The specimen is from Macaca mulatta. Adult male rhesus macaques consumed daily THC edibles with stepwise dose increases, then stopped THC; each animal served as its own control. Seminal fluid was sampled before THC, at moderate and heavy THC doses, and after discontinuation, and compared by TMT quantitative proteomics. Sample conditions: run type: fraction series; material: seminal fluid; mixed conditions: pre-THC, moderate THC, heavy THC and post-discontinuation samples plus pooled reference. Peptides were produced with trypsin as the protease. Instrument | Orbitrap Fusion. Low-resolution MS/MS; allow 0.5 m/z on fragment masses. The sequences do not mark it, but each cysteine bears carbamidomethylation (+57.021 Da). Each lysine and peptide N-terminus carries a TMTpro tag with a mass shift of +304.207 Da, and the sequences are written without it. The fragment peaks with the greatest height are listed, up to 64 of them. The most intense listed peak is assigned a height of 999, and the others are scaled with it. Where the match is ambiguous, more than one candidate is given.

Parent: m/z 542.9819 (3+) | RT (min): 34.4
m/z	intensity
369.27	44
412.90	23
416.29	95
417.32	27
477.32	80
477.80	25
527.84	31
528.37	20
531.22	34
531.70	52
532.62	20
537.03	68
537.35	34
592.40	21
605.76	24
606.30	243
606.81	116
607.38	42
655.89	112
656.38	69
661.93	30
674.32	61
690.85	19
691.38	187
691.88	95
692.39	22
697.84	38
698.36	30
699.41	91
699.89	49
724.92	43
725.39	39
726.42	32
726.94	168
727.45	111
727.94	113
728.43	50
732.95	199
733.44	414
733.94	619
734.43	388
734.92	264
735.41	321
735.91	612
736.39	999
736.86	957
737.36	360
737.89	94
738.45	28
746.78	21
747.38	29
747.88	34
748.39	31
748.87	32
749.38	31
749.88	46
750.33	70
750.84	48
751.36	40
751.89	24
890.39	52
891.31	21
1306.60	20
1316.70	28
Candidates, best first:
  KSEEEVAAR (near certain)
Chemical formula: C57[13C]14H121N15[15N]4O23 | Calculated monoisotopic mass: 1625.9234 Da | Share of listed intensity explained: 13% | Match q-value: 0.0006 | Precursor neutral mass: 1625.924 Da | Residues whose order the peaks leave open: none
Peak assignments: b2²⁺ at 412.90, y4 at 416.29, y4+i at 417.32, b3²⁺ at 477.32, b5²⁺ at 606.30, b6²⁺ at 655.89, y6 at 674.32, b7²⁺ at 691.38, b8²⁺ at 726.94, y8 at 890.39, y8+i at 891.31